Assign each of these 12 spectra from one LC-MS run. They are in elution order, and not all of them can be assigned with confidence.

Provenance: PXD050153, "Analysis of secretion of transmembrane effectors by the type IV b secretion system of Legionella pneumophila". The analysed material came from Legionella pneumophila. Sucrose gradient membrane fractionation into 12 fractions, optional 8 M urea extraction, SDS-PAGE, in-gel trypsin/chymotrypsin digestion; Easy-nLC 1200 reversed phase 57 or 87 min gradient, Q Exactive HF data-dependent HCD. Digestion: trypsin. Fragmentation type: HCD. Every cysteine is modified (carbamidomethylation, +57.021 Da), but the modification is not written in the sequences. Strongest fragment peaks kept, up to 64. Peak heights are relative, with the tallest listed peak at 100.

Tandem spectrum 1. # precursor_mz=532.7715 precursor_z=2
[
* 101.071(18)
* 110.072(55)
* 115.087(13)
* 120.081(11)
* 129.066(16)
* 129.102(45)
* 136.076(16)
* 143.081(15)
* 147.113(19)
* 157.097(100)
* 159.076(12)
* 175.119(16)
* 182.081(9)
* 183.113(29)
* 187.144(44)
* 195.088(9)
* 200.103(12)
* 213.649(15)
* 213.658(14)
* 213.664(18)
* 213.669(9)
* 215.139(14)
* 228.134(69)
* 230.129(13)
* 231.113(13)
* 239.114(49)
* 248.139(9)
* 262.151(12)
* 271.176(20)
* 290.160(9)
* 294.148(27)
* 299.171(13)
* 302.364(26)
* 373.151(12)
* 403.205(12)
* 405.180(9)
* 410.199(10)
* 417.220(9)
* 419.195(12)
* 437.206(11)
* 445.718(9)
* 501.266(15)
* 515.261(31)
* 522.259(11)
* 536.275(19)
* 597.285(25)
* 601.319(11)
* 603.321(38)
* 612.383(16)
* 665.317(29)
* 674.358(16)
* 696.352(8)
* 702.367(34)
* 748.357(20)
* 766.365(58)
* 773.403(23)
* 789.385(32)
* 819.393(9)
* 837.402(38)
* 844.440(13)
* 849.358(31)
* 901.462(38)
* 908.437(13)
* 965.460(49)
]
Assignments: a2 129.10; y1 147.11; b2 157.10; int(GAA) 200.10; b3 228.13; a4 271.18; y2 294.15; b4 299.17; y7-H2O²⁺ 410.20; y3-H2O 419.20; y3 437.21; y8-H2O²⁺ 445.72; y4 536.28; y5-CH4SO 601.32; y5 665.32; y6-CH4SO 702.37; y6-H2O 748.36; y6 766.37; y7-CH4SO 773.40; y7-H2O 819.39; y7 837.40; y8-CH4SO 844.44; y9-CH4SO 901.46; y8 908.44; y9 965.46
Best match: VGAATEVE[+14.0157]M[+15.9949]K
Estimated confidence: probable
Not ruled out: VGAATE[+14.0157]VEM[+15.9949]K (outside chance)
Modified residues: methylation on E8 and oxidation on M9

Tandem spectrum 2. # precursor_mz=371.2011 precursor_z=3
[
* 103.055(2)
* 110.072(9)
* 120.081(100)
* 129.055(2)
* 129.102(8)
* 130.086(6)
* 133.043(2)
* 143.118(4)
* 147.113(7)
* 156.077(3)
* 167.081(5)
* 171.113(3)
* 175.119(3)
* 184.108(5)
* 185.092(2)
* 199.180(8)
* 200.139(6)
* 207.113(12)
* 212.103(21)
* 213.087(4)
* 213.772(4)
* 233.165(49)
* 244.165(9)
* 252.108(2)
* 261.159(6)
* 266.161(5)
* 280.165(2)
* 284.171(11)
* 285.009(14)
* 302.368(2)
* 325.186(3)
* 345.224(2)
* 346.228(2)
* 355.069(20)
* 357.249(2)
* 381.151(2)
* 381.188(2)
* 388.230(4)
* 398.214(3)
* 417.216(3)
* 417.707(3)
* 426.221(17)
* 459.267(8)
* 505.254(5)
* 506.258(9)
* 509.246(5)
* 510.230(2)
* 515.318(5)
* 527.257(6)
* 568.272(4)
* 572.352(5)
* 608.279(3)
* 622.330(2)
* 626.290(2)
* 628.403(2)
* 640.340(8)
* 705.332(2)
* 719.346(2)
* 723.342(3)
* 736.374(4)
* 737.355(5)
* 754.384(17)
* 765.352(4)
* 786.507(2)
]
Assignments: H immonium 110.07; F immonium 120.08; y1-H2O 129.10; y1-NH3 130.09; y1 147.11; int(PN-CO) 184.11; int(PN) 212.10; a2 233.17; int(NH) 252.11; b2 261.16; y2-H2O 266.16; y2 284.17; int(LPN) 325.19; int(Q[+0.9840]NH) 381.15; y3-NH3 381.19; y3 398.21; y7-NH3²⁺ 417.71; y7²⁺ 426.22; y4-H2O 509.25; y4-NH3 510.23; y4 527.26; int(PNIQ[+0.9840]N) 568.27; y5 640.34; int(PNIQ[+0.9840]NH) 705.33; y6-NH3 737.36; y6 754.38
Best match: FLPNIQ[+0.9840]NHK
Estimated confidence: probable
Modified residues: deamidation on Q6
Protein match: Large ribosomal subunit protein bL28 (rpmB, Q5ZY93)
Species: Legionella pneumophila

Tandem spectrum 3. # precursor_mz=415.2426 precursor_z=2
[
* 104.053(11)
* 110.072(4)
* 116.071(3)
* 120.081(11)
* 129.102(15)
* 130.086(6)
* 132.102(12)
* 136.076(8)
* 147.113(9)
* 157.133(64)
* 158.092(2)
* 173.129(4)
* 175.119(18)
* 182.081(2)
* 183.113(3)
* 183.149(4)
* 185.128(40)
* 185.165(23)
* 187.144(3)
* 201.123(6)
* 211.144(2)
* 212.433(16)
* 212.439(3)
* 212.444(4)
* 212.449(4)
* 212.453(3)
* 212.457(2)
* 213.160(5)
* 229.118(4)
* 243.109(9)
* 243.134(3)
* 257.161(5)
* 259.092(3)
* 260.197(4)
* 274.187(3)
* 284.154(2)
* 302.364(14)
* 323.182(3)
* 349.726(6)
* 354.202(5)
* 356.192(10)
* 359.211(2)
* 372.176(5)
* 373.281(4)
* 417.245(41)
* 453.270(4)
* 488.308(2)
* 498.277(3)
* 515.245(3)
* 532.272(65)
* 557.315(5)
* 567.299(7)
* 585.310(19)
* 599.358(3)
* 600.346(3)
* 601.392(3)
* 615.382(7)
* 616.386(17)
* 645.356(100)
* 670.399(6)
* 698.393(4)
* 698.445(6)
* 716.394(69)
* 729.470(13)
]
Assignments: a2 157.13; y1-NH3 158.09; y1 175.12; b2 185.13; int(ID-CO) 201.12; int(ID) 229.12; int(E[+14.0157]V) 243.13; y2-NH3 257.16; int(DE[+14.0157]) 259.09; y2 274.19; y5²⁺ 323.18; int(IDE[+14.0157]) 372.18; y3 417.25; y4-NH3 515.25; y4 532.27; y5 645.36; y6 716.39
Best match: LAIDE[+14.0157]VR
Estimated confidence: probable
Modified residues: methylation on E5

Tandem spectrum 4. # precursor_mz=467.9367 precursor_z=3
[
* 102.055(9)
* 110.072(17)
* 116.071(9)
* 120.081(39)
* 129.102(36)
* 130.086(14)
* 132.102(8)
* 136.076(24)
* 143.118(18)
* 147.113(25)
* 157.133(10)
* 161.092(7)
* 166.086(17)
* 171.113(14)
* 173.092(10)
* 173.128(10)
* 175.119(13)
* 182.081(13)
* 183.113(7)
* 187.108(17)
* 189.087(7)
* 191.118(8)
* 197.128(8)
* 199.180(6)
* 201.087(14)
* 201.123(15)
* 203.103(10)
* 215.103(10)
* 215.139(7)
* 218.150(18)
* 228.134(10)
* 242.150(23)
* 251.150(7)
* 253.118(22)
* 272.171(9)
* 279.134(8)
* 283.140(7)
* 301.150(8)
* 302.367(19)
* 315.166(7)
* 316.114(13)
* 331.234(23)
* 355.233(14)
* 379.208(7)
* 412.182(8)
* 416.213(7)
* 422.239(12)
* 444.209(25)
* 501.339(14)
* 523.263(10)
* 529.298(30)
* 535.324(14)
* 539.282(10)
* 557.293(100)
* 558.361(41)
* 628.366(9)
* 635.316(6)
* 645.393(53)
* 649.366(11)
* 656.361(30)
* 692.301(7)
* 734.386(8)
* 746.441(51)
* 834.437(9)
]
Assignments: y1-H2O 129.10; y1-NH3 130.09; int(GI-CO) 143.12; y1 147.11; int(TS-CO) 161.09; int(GI) 171.11; int(TS) 189.09; y2-NH3 201.12; y2 218.15; int(GGI) 228.13; b3-H2O 283.14; b3 301.15; int(SGGI) 315.17; int(GDE[+14.0157]) 316.11; y3 331.23; int(GILA) 355.23; b7²⁺ 379.21; a4 416.21; b4 444.21; y5 501.34; a5 529.30; b5-H2O 539.28; b5 557.29; y6 558.36; y7-NH3 628.37; y7 645.39; b6 656.36; y8 746.44
Best match: KGDE[+14.0157]IVTSGGILAK
Estimated confidence: favoured
Not ruled out: K[+14.0157]GDEIVTSGGILAK (outside chance)
Protein match: Sec translocon accessory complex subunit YajC (yajC, A0A129BXR8)
Species: Legionella pneumophila

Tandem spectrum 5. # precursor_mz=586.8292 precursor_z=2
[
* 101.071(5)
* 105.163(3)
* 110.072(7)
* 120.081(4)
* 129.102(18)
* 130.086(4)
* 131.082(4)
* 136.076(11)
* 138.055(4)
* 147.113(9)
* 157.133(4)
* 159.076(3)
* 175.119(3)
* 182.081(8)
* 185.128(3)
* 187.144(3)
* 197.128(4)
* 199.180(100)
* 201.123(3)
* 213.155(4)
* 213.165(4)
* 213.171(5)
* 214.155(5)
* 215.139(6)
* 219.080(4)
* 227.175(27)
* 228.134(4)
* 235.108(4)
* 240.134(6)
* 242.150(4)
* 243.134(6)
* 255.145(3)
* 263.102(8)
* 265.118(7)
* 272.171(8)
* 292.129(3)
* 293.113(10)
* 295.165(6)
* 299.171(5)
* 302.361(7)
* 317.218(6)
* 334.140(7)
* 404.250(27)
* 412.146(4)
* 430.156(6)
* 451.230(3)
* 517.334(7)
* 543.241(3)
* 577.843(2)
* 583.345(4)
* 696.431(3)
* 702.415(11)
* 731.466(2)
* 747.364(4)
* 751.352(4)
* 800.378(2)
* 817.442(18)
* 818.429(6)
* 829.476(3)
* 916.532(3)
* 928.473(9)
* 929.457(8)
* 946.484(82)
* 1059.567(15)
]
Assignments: y1-H2O 129.10; y1-NH3 130.09; y1 147.11; int(AI-CO) 157.13; int(AI) 185.13; a2 199.18; int(IS) 201.12; int(IQ[+0.9840]-CO) 215.14; b2 227.18; int(IQ[+0.9840]) 243.13; int(NAI) 299.17; y3 317.22; y4 404.25; int(Q[+0.9840]DNA) 430.16; y5 517.33; y7 702.42; y8 817.44; y9-H2O 928.47; y9-NH3 929.46; y9 946.48; y10 1059.57
Best match: IIQ[+0.9840]DNAISGLK
Estimated confidence: secure
Modified residues: deamidation on Q3
Protein match: DUF1189 domain-containing protein (JBJ86_13235, A0AAN5PJ16)
Species: Legionella pneumophila

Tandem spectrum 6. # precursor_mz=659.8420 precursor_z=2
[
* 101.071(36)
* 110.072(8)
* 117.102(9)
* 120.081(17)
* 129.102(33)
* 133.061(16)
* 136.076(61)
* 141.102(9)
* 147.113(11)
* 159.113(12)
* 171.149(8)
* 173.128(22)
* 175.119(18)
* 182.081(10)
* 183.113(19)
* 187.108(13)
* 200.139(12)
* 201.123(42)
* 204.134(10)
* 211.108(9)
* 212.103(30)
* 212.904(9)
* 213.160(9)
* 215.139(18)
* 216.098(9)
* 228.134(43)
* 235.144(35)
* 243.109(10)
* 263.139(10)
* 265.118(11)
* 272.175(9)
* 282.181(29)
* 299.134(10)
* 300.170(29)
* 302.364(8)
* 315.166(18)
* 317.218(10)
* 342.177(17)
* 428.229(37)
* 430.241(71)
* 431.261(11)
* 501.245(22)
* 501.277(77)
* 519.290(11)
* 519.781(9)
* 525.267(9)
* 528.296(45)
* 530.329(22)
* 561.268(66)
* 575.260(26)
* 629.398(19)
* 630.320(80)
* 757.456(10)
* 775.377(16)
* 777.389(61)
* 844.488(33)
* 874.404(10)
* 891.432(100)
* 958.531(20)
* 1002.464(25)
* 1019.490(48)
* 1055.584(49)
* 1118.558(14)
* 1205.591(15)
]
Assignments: Q immonium 101.07; F immonium 120.08; int(SV-CO) 159.11; a2 173.13; y1 175.12; b2-H2O 183.11; int(SV) 187.11; int(VQ-CO) 200.14; b2 201.12; int(VQ) 228.13; int(QN) 243.11; b3-H2O 282.18; int(SVQ) 315.17; int(VQN) 342.18; y4 430.24; y9-H2O²⁺ 501.25; y5 501.28; b5-NH3 525.27; y6 630.32; y7 777.39; y8-NH3 874.40; y8 891.43; y9-NH3 1002.46; y9 1019.49; y10 1118.56; y11 1205.59
Best match: ISVQNFEAPTGR
Estimated confidence: secure
Modified residues: none
Protein match: Copper-translocating P-type ATPase (JBJ86_02735, A0AAN5PH97)
Species: Legionella pneumophila
Specificity: one end was not made by the enzyme

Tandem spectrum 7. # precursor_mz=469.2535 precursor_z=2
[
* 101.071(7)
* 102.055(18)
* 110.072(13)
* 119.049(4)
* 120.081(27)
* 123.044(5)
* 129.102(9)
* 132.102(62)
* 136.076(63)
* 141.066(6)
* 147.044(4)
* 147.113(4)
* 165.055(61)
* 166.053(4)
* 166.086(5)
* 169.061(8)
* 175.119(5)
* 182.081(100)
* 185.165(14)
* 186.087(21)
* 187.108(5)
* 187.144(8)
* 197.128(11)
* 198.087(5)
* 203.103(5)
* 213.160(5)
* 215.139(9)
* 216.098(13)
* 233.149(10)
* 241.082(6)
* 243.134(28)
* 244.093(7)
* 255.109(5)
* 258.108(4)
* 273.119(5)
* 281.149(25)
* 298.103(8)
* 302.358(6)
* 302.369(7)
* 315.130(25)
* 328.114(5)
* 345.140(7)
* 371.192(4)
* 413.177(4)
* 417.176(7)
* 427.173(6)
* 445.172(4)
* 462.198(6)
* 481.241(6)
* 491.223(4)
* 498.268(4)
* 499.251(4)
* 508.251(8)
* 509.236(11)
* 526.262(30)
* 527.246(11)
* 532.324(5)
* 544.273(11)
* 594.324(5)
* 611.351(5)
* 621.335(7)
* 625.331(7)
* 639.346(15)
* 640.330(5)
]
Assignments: Y immonium 136.08; y1 182.08; int(GTG-H2O) 198.09; int(GTG) 216.10; int(TGN-H2O) 255.11; int(TGN) 273.12; y2 281.15; b6-H2O 526.26; b6-NH3 527.25; b6 544.27; b7-H2O 639.35; b7-NH3 640.33
Best match: IGTGNTIVY
Estimated confidence: favoured

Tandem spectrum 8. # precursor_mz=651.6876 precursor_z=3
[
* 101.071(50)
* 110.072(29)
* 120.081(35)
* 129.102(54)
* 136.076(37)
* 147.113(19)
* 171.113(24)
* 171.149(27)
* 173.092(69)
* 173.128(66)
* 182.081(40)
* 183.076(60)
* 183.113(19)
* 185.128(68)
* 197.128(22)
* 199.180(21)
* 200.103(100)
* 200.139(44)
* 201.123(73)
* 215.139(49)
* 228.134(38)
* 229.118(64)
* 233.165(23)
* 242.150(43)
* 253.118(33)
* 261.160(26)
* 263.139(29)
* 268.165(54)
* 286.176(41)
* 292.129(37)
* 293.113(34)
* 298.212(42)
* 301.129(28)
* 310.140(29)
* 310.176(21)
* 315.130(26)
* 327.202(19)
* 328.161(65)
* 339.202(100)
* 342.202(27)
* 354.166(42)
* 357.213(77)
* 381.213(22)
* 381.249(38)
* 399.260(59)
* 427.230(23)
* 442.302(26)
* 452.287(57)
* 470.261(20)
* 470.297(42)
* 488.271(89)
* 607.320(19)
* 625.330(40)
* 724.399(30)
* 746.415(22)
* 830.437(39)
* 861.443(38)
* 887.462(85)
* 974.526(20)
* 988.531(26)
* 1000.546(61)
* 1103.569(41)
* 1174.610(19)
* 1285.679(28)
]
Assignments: Q immonium 101.07; H immonium 110.07; y1-H2O 129.10; Y immonium 136.08; y1 147.11; b2-NH3 183.08; b2 200.10; int(VAA) 242.15; int(AAGD) 315.13; int(QVV) 327.20; b3 328.16; int(DII) 342.20; b4 427.23; y4-H2O 470.26; y4 488.27; y5-H2O 607.32; y5 625.33; y6 724.40; y7 887.46; y8 1000.55; y11 1285.68
Best match: AQQVVAAGDIIYVHPTE[+14.0157]K
Estimated confidence: probable
Modified residues: methylation on E17

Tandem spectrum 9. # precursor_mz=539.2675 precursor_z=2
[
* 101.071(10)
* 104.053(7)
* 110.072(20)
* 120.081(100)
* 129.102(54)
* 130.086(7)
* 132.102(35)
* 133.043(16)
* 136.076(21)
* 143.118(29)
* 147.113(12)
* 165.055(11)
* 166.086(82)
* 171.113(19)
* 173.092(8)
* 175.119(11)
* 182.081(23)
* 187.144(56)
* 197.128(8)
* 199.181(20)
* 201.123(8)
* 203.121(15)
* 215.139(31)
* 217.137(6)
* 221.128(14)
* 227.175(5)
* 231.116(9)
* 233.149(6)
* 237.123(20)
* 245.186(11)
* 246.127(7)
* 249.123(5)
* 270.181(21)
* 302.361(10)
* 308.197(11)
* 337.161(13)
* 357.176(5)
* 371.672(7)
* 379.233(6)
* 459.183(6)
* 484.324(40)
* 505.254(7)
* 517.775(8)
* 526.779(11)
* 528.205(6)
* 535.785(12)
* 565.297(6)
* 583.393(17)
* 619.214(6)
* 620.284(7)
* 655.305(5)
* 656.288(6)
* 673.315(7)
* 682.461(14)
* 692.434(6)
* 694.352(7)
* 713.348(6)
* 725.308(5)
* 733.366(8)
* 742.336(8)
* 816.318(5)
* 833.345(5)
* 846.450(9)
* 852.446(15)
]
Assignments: Q immonium 101.07; y1 132.10; C(cam) immonium 133.04; a2 187.14; b2-H2O 197.13; b2 215.14; y2-H2O 227.18; y2 245.19; b6-H2O 655.31; b6-NH3 656.29; b6 673.32; b7-NH3 816.32; b7 833.35
Best match: TLTDNQCLL
Estimated confidence: favoured

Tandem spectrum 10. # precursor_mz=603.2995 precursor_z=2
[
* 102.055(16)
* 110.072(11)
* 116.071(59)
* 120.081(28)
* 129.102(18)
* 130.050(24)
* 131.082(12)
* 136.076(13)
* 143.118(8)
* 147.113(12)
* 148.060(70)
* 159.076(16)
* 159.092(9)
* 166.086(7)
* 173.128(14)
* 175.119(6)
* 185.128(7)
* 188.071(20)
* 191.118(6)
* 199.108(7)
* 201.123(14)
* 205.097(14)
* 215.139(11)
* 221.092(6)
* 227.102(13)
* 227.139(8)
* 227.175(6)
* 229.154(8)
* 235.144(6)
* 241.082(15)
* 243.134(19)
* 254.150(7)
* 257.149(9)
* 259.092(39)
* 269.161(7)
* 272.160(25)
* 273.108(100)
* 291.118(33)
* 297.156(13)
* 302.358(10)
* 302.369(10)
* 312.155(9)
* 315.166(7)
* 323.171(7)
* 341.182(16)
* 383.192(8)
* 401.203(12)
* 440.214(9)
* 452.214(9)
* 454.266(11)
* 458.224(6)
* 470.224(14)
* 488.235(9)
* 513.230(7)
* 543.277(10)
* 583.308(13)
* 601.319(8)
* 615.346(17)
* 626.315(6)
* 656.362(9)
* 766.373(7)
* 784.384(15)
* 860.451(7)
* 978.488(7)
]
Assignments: E immonium 102.06; y1-H2O 130.05; a2 131.08; y1 148.06; b2 159.08; b3-H2O 254.15; b3 272.16; y2-H2O 273.11; y2 291.12; int(SLGG) 315.17; b4-H2O 383.19; b4 401.20; b5-H2O 470.22; b5 488.24; b6-H2O 583.31; b6 601.32; b9-H2O 784.38
Best match: SAIESLGGSIE[+14.0157]E
Estimated confidence: probable
Modified residues: methylation on E11
Protein match: Large ribosomal subunit protein uL15 (rplO, Q5ZYM4)
Species: Legionella pneumophila

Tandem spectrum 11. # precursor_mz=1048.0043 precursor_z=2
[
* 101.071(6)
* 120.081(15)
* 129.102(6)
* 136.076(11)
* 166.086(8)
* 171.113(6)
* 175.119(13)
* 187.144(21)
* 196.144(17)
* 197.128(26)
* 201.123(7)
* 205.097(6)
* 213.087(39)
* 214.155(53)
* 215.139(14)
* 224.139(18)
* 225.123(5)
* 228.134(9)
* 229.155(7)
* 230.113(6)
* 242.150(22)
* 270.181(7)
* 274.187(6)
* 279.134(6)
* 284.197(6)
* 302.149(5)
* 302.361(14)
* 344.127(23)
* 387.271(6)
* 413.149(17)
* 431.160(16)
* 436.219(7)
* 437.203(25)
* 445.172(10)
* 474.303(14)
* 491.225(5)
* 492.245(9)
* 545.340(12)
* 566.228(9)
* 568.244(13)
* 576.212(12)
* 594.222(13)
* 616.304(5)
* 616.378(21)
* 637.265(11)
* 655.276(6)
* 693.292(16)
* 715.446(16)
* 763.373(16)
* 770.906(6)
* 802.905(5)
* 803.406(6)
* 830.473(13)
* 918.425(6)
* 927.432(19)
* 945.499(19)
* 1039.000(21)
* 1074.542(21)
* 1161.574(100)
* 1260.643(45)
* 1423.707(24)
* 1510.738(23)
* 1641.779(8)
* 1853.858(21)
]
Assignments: a1 101.07; Y immonium 136.08; int(VA) 171.11; y1 175.12; int(SL) 201.12; int(PD) 213.09; a2 214.16; b2-H2O 224.14; b2-NH3 225.12; int(AAS) 230.11; b2 242.15; y2 274.19; int(PDM) 344.13; y3 387.27; int(PDMS) 431.16; b4-H2O 436.22; b4-NH3 437.20; y4 474.30; y5 545.34; b5-NH3 568.24; int(PDMSY) 594.22; y6 616.38; b6-NH3 655.28; int(PDMSYV) 693.29; y7 715.45; y8 830.47; y17-H2O²⁺ 918.43; y17²⁺ 927.43; y9 945.50; parent-H2O²⁺ 1039.00; y10 1074.54; y11 1161.57; y12 1260.64; y13 1423.71; y14 1510.74; y15 1641.78; y17 1853.86
Best match: QLPDMSYVSEDDVAASLVR
Estimated confidence: secure
Modified residues: none
Protein match: Succinate dehydrogenase flavoprotein subunit (sdhA, A0AAN5KTJ4)
Species: Legionella pneumophila
Specificity: one end was not made by the enzyme

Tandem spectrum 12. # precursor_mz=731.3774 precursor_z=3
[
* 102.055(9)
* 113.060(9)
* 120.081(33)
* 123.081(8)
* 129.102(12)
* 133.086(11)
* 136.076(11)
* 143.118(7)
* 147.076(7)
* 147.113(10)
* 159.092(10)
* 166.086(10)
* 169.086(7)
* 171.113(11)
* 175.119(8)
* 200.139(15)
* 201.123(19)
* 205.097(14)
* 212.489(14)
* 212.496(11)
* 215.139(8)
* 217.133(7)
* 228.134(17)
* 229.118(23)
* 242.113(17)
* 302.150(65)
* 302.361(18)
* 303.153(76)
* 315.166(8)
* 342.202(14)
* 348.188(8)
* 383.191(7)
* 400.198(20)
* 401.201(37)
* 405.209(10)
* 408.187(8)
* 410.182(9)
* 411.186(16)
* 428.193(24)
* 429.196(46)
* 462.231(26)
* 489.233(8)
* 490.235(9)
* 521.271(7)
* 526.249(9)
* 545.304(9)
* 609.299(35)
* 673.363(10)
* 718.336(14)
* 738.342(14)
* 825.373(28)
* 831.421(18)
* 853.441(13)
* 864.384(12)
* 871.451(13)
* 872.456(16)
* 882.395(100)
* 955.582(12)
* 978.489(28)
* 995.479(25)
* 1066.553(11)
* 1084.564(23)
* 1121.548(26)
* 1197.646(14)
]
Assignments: a1 102.06; F immonium 120.08; y1-H2O 129.10; y1 147.11; y4-NH3²⁺ 166.09; int(GGL) 228.13; int(GVGT) 315.17; y4 348.19; y5 405.21; y6 462.23; y11-H2O²⁺ 489.23; y7 609.30; y8 738.34; y9 825.37; b10-H2O 853.44; y10-H2O 864.38; b10 871.45; y10 882.40; y11 995.48; b13-H2O 1066.55; b13 1084.56; b14 1197.65
Best match: EGVGTITGGVVGGLLGSQ[+0.9840]FGGGSGK
Estimated confidence: probable
Modified residues: deamidation on Q18